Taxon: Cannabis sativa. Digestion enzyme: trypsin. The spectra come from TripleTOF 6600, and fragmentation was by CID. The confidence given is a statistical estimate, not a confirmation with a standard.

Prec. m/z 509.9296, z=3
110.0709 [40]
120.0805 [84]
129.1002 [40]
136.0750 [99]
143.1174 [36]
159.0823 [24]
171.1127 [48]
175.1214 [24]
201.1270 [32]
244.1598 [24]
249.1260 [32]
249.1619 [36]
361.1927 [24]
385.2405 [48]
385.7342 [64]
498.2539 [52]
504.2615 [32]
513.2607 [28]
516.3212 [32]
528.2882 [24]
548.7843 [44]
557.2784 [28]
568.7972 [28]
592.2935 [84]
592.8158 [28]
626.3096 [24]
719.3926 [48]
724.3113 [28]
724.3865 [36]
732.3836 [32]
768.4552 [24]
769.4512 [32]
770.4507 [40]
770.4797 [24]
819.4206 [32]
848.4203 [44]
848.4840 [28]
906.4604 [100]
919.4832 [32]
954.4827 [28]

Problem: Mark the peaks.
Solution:
175.12	y1
361.19	y2
498.25	y3
954.48	y7
513.26	y8 2+
548.78	y9 2+
592.29	y10 2+
504.26	precursor-NH3 3+
110.07	imm. H

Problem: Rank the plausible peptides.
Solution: SGSLSAASQQIHWR
P(correct): 98%
Lower-ranked matches: none

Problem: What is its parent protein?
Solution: Endoglucanase (LOC115717120, A0A7J6EWY7), residues 47 to 60; the same sequence is also encoded elsewhere (other genes: 1).

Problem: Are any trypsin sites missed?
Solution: No missed sites.

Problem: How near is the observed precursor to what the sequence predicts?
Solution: The calculated m/z comes out at 509.9269, for an error of +5.2 ppm.